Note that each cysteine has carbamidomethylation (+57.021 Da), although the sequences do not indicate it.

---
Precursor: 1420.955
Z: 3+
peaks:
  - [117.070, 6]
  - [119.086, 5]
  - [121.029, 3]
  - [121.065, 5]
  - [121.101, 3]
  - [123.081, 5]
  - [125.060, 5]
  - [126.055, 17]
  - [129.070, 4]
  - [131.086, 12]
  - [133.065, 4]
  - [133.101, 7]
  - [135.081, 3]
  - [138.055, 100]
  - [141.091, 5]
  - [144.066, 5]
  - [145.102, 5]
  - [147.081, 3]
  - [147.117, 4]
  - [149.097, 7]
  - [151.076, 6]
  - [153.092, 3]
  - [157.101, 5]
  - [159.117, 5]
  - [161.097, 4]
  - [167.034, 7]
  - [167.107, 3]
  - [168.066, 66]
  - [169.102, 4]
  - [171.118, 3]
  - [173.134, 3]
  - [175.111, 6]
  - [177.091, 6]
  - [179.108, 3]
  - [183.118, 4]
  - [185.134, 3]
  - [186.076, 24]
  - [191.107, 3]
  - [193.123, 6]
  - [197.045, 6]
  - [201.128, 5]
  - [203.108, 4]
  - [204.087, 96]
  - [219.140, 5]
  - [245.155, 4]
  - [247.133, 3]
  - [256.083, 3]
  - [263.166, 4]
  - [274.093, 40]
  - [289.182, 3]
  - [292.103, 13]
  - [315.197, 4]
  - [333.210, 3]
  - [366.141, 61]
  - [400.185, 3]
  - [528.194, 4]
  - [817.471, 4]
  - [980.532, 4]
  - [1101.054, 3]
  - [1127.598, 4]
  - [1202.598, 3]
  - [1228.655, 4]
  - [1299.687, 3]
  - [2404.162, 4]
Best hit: AQEALSMGNATFYEVESILK with an N-glycan of about 2060 Da, composition not settled, strong
Marked peaks:
817.471: y7
980.532: y8
1127.598: y9
1228.655: y10
1299.687: y11
400.185: b4
138.055: HexNAc fragment
144.066: HexNAc fragment
168.066: HexNAc-2H2O
186.076: HexNAc-H2O
204.087: HexNAc
274.093: NeuAc-H2O
292.103: NeuAc
366.141: HexHexNAc
528.194: Hex2HexNAc
1101.054: Y0 2+
1202.598: Y1 2+
2404.162: Y1

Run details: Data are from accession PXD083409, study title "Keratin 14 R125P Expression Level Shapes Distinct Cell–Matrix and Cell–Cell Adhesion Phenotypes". The sample comes from Homo sapiens. Conditions of this sample: material: integrin adhesion complexes from keratinocytes; time: 72 h culture; extract: DTBP-crosslinked integrin adhesion complex isolation, in-gel trypsin digestion. Peptides were generated by digestion with trypsin. Spectrometer: Q Exactive HF.